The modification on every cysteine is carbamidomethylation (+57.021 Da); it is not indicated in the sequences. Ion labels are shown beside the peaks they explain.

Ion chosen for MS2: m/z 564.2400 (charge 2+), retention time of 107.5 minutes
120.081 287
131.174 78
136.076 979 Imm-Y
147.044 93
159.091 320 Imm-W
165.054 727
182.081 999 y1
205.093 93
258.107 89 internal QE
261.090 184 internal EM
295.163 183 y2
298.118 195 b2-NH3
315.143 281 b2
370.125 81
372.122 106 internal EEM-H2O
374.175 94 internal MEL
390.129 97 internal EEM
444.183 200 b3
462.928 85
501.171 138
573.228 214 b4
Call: WQEEMELY
Est. probability: 0.99
PTMs: none
Elemental formula: C51H70N10O17S
Matched intensity: 71%
Cleavages seen: 5 of 7
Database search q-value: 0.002
Observed mass: 1126.465 Da

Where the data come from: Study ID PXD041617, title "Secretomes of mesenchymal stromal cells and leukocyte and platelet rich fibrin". Sampled organism(s): Homo sapiens. Experimental condition: material: L-PRF conditioned medium; extract: conditioned medium, 3 kDa ultrafiltration. Proteins were proteolysed with trypsin. MS2 spectra: HCD, acquired on LTQ Orbitrap Elite.